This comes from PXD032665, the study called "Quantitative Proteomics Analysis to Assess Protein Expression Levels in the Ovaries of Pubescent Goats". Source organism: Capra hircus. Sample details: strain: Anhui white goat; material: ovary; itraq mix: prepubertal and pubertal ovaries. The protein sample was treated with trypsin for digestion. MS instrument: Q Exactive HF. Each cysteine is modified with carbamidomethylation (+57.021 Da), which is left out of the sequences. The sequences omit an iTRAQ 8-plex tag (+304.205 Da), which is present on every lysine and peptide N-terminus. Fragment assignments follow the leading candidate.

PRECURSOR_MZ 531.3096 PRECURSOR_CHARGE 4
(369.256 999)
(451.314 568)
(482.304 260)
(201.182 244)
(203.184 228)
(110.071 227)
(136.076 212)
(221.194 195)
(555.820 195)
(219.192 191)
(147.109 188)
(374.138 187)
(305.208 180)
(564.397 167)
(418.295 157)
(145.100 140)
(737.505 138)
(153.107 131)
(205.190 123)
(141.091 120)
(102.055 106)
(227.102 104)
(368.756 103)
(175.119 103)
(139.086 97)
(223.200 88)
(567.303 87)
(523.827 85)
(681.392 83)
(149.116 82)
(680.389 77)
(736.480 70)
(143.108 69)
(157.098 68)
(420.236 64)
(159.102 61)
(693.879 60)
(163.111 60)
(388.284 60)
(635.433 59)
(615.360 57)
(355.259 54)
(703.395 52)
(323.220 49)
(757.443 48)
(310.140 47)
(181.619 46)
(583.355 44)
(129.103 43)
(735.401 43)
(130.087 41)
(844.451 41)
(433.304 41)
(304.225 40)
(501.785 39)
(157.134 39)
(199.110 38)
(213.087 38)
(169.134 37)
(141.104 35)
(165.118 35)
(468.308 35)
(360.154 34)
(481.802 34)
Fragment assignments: 451.314 [y1], 564.397 [y2], 635.433 [y3], 736.480 [y4], 737.505 [b1], 369.256 [b1^2], 482.304 [b3^2], 555.820 [b4^2], 693.879 [b6^2], 433.304 [y1-H2O], 102.055 [immonium E], 305.208 [tag ion]
Proposed peptide: KPEM(ox)FETAIK
Reliability: 99%
Modifications: oxidation on M4
Calculated monoisotopic mass: 2121.2272 Da
Precursor mass error: -8.4 ppm
Intensity explained: 38%
Bonds covered: 7 of 9